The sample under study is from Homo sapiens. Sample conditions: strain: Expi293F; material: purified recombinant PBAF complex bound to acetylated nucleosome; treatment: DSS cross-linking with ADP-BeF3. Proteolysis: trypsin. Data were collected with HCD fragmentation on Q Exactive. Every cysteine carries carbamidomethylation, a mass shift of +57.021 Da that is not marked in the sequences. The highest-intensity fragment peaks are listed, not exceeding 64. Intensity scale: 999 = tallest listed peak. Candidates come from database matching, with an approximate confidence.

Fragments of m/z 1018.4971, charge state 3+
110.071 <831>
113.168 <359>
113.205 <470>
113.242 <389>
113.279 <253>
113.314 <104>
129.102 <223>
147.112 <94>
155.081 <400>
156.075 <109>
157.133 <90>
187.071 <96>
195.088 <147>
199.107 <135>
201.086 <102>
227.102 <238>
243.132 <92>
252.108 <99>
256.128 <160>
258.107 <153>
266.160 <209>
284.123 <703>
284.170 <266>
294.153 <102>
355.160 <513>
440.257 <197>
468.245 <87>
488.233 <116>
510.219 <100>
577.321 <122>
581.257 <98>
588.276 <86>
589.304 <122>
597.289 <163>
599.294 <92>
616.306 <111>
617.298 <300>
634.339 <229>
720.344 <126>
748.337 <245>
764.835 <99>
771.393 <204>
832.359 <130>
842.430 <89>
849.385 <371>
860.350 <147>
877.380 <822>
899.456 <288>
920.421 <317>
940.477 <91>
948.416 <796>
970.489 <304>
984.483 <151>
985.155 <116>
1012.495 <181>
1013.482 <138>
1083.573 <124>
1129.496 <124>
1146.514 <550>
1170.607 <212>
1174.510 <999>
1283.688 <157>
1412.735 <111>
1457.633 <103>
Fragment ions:
| m/z | ion |
|---|---|
| 110.071 | imm. H |
| 129.102 | y(1)-18 |
| 147.112 | y(1) |
| 155.081 | int PG |
| 187.071 | int GE |
| 195.088 | int HG |
| 199.107 | int PE-28 |
| 201.086 | int EA |
| 227.102 | int PE |
| 243.132 | int LE |
| 252.108 | int GHG |
| 258.107 | int GEA |
| 266.160 | y(2)-18 |
| 284.123 | int EPG |
| 284.170 | y(2) |
| 294.153 | int HGV |
| 355.160 | int PGEA |
| 440.257 | y(4) |
| 468.245 | int PGEAL |
| 510.219 | int PEPGE |
| 577.321 | y(5) |
| 581.257 | int PEPGEA |
| 589.304 | a(7) |
| 597.289 | int PGEALE |
| 617.298 | b(7) |
| 634.339 | y(6) |
| 720.344 | a(8) |
| 748.337 | b(8) |
| 764.835 | b(16)(2+) |
| 771.393 | y(7) |
| 842.430 | y(8) |
| 849.385 | a(9) |
| 860.350 | b(9)-17 |
| 877.380 | b(9) |
| 899.456 | y(9) |
| 920.421 | a(10) |
| 948.416 | b(10) |
| 970.489 | y(10) |
| 1012.495 | p-18(3+) |
| 1083.573 | y(11) |
| 1146.514 | a(12) |
| 1170.607 | y(12) |
| 1174.510 | b(12) |
| 1283.688 | y(13) |
| 1412.735 | y(14) |
| 1457.633 | b(15) |
Peptide call: RGSTSGAMEAPEPGEALELSLAGAHGHGVHK [0.99]
Modifications: none
Molecular formula: C128H205N41O44S
Share of listed intensity explained: 80%
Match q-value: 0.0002
Protein: INO80 complex subunit B (INO80B, Q9C086)
Species: Homo sapiens
Precursor neutral mass: 3052.469 Da